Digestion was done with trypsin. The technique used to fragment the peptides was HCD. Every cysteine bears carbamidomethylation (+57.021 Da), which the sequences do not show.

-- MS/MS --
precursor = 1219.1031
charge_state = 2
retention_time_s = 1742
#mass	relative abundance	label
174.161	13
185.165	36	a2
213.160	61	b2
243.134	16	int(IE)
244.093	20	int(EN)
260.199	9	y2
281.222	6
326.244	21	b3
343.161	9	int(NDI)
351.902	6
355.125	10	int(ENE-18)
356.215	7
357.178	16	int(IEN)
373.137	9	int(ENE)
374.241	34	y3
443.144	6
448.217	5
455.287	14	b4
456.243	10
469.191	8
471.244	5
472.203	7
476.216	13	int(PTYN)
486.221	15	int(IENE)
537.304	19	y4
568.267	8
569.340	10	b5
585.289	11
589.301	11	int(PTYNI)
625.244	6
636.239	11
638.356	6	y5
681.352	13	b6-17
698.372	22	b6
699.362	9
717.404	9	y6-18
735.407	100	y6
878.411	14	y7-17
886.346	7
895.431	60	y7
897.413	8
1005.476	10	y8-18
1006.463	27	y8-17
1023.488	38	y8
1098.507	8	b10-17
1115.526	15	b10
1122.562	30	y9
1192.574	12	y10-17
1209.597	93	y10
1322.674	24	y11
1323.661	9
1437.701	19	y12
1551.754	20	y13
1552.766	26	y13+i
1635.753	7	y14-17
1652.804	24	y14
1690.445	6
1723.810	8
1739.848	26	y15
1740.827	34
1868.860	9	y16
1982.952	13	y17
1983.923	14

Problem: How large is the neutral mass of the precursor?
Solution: Multiplying (m/z − 1.00728) by 2 gives a neutral mass of 2436.192 Da.

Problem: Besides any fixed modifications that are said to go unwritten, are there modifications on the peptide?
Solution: Negative.

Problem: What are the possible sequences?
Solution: VIIENESTNDISVQCPTYNIK [0.99]